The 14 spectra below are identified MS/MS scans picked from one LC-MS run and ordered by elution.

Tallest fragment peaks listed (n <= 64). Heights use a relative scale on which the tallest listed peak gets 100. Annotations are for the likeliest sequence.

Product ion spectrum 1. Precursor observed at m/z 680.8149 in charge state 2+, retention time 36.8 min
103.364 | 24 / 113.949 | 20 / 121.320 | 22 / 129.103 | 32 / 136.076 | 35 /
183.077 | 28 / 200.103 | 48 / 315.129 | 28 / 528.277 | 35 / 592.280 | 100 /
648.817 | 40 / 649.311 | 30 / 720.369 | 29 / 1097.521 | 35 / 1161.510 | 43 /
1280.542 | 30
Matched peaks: 592.280 y6, 720.369 y7, 200.103 b2, 315.129 b3, 129.103 y1-H2O, 528.277 y6-CH4SO, 1097.521 y10-CH4SO, 183.077 b2-NH3, 648.817 prec-CH4SO++, 136.076 Y immonium
Top candidate: AQDYYKPGSM[Oxidation]GK
Match confidence: fairly high
Bond coverage: 4 of 11
Residues the ladder does not order: A1-Q2, P7-K12

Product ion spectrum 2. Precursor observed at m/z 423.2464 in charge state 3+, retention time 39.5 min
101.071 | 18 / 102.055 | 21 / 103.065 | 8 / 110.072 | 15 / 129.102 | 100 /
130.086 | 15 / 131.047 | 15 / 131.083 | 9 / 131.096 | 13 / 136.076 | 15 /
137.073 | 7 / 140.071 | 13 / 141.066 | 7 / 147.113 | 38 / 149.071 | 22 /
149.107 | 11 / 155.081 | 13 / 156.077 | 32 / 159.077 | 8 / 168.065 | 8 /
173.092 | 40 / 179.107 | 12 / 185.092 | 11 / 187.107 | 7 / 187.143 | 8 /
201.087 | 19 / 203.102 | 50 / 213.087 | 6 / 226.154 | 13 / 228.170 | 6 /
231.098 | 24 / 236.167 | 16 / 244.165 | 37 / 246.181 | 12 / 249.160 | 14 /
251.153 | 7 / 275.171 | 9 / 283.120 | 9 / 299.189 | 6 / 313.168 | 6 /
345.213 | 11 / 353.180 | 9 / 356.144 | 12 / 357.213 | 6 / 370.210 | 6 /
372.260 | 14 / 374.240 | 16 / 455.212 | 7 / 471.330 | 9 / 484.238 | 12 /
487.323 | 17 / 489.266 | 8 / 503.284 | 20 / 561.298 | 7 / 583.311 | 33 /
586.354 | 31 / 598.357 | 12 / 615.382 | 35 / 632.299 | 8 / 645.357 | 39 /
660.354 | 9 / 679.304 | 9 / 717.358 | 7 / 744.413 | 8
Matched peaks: 147.113 y1, 244.165 y2, 372.260 y3, 471.330 y4, 236.167 y4++, 586.354 y5, 226.154 b2, 484.238 b4, 583.311 b5, 129.102 y1-H2O, 130.086 y1-NH3, 356.144 internal PEE, 455.212 internal PEEV, 102.055 E immonium
Top candidate: KPEEVVDVKPK
Match confidence: high
Bond coverage: 8 of 10
Residues the ladder does not order: K1-P2

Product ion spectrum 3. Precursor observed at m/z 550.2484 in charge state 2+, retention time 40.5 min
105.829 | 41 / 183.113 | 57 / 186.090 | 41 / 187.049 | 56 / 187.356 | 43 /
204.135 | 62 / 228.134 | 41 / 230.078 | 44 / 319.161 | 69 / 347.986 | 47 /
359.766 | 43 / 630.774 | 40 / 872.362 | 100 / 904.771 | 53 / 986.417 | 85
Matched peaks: 204.135 y2, 319.161 y3, 872.362 y8, 986.417 y9, 228.134 b2, 230.078 internal ND
Top candidate: LNDSTSYDGK
Match confidence: fairly high
Bond coverage: 4 of 9
Residues the ladder does not order: D3-Y7, G9-K10

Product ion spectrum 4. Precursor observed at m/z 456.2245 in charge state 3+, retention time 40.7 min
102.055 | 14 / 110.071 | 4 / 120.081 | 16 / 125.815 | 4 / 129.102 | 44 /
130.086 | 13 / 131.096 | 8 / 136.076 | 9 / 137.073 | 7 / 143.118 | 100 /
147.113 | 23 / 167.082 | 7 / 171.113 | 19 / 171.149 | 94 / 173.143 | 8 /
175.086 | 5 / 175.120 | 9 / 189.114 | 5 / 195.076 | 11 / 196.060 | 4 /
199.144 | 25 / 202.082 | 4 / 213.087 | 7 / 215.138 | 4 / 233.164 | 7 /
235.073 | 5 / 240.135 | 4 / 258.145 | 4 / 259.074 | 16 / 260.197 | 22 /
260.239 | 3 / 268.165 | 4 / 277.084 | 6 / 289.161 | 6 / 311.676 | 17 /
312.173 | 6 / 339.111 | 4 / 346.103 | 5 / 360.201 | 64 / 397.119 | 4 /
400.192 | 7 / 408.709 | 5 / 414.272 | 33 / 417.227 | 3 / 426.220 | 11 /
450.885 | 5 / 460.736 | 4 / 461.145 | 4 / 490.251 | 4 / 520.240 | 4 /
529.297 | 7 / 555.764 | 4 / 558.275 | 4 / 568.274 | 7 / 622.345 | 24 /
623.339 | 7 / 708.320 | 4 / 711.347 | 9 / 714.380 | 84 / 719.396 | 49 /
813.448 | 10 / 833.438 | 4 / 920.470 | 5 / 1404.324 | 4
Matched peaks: 175.120 y1, 289.161 y2, 426.220 y3, 622.345 y5, 311.676 y5++, 719.396 y6, 360.201 y6++, 833.438 y7, 417.227 y7++, 920.470 y8, 460.736 y8++, 171.113 b2, 408.709 y7-NH3++, 143.118 a2, 102.055 E immonium, 110.071 H immonium
Top candidate: GLEM[Oxidation]SNPPVHNR
Match confidence: high
Bond coverage: 8 of 11
Residues the ladder does not order: G1-L2, E3-M4, P8-V9

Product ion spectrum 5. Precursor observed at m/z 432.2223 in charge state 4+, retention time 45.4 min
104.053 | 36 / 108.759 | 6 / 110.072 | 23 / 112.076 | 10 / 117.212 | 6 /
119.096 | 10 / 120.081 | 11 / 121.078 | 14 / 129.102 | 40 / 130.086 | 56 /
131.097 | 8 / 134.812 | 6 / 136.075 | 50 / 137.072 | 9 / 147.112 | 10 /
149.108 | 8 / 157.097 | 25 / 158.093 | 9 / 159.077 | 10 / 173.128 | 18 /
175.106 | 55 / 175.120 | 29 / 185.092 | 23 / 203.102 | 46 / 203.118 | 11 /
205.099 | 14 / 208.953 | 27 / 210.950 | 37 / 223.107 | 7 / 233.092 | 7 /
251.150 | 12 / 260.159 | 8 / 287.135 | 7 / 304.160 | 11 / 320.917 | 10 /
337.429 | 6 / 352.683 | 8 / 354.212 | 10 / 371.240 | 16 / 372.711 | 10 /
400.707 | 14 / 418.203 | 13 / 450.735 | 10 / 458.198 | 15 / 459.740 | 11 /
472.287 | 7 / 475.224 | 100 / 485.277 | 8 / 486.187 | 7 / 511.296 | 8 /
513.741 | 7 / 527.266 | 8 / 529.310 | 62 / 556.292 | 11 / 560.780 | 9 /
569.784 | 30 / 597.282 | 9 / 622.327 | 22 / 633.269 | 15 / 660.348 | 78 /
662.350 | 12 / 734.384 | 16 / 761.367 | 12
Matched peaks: 175.120 y1, 304.160 y2, 418.203 y3, 475.224 y4, 372.711 b6++, 459.740 b8++, 569.784 b10++, 158.093 y1-NH3, 287.135 y2-NH3, 458.198 y4-NH3, 450.735 b8-H2O++, 560.780 b10-H2O++, 110.072 H immonium, 136.075 Y immonium
Top candidate: KHVEHISSYGLGNER
Match confidence: high
Bond coverage: 7 of 14
Residues the ladder does not order: K1-I6, Y9-G10

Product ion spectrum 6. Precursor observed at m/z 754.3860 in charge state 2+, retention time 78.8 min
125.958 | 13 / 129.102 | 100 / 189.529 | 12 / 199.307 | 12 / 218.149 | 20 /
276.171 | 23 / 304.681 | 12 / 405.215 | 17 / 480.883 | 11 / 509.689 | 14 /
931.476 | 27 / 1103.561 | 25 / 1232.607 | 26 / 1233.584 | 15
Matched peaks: 218.149 y2, 931.476 y9, 1103.561 y11, 1232.607 y12, 276.171 b2, 405.215 b3, 129.102 y1-H2O
Top candidate: FKETAGIEAEDVAK
Match confidence: fairly high
Bond coverage: 4 of 13
Residues the ladder does not order: F1-K2, T4-A5, G6-V12, A13-K14

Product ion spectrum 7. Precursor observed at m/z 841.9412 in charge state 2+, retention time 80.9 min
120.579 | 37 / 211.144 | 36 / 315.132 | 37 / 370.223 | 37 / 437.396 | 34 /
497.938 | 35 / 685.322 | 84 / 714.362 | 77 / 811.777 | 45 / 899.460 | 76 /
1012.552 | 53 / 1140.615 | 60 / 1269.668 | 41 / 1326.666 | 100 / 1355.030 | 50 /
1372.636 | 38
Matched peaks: 685.322 y6, 899.460 y8, 1012.552 y9, 1140.615 y10, 1269.668 y11, 1326.666 y12, 714.362 y13++, 315.132 internal GEQ
Top candidate: AAITGEQLTIGSHEQK
Match confidence: fairly high
Bond coverage: 7 of 15
Residues the ladder does not order: A1-I3, T9-I10, G11-K16

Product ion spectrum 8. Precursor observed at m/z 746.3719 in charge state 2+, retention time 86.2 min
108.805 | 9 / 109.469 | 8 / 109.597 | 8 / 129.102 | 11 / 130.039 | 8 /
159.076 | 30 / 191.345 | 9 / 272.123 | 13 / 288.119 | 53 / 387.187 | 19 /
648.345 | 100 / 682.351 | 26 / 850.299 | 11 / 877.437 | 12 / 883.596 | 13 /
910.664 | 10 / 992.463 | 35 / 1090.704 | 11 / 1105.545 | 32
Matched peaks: 877.437 y7, 992.463 y8, 1105.545 y9, 159.076 b2, 288.119 b3, 387.187 b4, 129.102 y1-H2O
Top candidate: TGEVIDSAEEWKK
Match confidence: fairly high
Bond coverage: 5 of 12
Residues the ladder does not order: T1-G2, S7-K13

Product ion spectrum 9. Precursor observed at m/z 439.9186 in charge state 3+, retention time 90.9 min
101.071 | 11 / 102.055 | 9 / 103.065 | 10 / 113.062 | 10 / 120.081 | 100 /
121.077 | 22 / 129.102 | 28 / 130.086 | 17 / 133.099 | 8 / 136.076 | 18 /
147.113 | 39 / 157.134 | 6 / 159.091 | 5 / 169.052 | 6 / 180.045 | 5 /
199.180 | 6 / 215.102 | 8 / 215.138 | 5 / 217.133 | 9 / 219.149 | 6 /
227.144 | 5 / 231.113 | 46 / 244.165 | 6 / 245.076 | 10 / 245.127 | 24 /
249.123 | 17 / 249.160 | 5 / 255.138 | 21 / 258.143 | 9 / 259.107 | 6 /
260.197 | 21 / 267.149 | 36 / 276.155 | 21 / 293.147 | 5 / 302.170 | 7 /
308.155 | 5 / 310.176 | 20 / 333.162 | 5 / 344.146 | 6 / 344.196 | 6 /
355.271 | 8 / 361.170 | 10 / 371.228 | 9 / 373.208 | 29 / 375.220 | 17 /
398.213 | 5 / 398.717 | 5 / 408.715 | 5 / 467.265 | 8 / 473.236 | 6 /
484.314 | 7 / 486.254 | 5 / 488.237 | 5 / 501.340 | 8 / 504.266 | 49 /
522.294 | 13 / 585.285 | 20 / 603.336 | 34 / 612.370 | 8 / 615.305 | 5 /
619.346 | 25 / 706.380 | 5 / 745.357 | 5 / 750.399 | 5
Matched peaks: 147.113 y1, 276.155 y2, 375.220 y3, 522.294 y4, 619.346 y5, 310.176 y5++, 706.380 y6, 355.271 b3, 484.314 b4, 612.370 b5, 129.102 y1-H2O, 130.086 y1-NH3, 258.143 y2-H2O, 408.715 y7-H2O++, 473.236 y8-H2O++, 344.196 internal PFV, 101.071 Q immonium, 102.055 E immonium, 120.081 F immonium
Top candidate: KLLEQSPFVEK
Match confidence: high
Bond coverage: 8 of 10
Residues the ladder does not order: K1-L3

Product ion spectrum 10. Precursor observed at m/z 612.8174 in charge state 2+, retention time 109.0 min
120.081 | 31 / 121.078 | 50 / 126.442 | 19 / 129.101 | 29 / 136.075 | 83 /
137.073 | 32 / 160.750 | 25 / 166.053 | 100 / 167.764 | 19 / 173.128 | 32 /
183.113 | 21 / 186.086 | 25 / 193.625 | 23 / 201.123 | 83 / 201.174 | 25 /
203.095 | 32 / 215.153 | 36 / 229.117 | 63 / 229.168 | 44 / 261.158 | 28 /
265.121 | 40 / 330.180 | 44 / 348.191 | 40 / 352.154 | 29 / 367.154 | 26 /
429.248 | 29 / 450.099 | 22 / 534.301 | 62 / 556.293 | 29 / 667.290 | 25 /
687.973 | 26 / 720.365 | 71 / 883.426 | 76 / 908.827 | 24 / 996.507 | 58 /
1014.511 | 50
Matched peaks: 534.301 y4, 720.365 y6, 883.426 y7, 996.507 y8, 229.117 b2, 201.123 a2, 136.075 Y immonium
Top candidate: EVLYGEPVYR
Match confidence: fairly high
Bond coverage: 4 of 9
Residues the ladder does not order: E1-V2, G5-E6, P7-R10

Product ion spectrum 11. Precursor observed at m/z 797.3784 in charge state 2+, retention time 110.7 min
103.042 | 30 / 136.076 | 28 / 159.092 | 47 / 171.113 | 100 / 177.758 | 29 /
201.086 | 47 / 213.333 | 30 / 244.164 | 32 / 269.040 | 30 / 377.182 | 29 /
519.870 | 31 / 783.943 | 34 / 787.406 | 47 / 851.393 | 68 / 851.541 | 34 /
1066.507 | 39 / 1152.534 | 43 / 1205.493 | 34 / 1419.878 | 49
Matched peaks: 244.164 y2, 851.393 y7, 1152.534 y10, 171.113 b2
Top candidate: VAAEASDVPSM[Oxidation]FEPK
Match confidence: fairly high
Bond coverage: 4 of 14
Residues the ladder does not order: V1-A2, A3-A5, S6-V8, P9-E13, P14-K15

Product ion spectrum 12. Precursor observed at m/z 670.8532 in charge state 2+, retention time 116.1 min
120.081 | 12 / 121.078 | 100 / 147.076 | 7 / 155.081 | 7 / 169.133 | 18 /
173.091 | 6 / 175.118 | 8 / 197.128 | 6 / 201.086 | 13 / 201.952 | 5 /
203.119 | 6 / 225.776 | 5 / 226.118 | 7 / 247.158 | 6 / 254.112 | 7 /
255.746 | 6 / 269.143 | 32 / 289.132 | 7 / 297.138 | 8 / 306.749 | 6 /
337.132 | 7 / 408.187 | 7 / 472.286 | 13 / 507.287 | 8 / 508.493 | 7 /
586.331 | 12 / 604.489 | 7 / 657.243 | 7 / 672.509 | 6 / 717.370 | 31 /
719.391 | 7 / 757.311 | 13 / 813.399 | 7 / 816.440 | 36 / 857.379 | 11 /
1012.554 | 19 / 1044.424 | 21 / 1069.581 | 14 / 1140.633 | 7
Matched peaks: 175.118 y1, 472.286 y4, 586.331 y5, 717.370 y6, 816.440 y7, 1012.554 y9, 1069.581 y10, 201.086 b2, 254.112 b3-H2O, 408.187 b5-H2O, 173.091 a2, 226.118 internal AGP
Top candidate: EAAGPVVMNPISR
Match confidence: high
Bond coverage: 8 of 12
Residues the ladder does not order: E1-A2, P5-V6, P10-S12

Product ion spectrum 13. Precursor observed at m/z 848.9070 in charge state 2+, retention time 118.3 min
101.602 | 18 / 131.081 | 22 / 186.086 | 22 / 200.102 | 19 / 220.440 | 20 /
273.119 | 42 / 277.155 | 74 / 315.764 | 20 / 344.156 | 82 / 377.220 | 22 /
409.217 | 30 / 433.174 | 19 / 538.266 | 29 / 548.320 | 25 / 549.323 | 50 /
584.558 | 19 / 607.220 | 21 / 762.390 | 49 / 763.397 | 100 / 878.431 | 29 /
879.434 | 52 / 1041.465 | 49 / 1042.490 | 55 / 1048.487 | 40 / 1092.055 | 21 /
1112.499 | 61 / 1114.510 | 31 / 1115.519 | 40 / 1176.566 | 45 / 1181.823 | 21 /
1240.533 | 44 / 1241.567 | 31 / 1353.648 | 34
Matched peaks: 409.217 y3, 538.266 y4, 1041.465 y8, 1112.499 y9, 1353.648 y11, 273.119 b3, 344.156 b4, 1176.566 y10-CH4SO, 131.081 a2
Top candidate: SANALQANM[Oxidation]ELEFSR
Match confidence: fairly high
Bond coverage: 6 of 14
Residues the ladder does not order: S1-N3, L5-Q6, N8-L11, F13-R15

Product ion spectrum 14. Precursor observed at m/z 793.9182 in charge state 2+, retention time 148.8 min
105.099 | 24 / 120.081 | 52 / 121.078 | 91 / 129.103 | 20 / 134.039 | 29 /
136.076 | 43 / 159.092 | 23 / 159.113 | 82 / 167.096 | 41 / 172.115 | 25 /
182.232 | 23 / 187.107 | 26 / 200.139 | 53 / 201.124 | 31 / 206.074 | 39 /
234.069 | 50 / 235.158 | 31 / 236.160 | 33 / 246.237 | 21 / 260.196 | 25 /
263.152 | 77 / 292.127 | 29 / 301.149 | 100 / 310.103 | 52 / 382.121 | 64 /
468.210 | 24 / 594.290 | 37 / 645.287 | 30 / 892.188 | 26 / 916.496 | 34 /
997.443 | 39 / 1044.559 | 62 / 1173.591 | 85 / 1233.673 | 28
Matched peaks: 260.196 y2, 916.496 y8, 1044.559 y10, 1173.591 y11, 187.107 b2, 301.149 b3, 129.103 y1-H2O, 159.113 a2
Top candidate: SVNIEGADLELGELK
Match confidence: fairly high
Bond coverage: 6 of 14
Residues the ladder does not order: S1-V2, G6-A7, D8-E13, L14-K15

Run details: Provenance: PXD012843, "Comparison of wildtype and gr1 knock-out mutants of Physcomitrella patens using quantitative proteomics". The sample is from Physcomitrium patens. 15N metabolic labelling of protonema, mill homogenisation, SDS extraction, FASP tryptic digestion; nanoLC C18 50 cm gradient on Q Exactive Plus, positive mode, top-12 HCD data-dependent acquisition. Digest: trypsin. Fragmentation by HCD.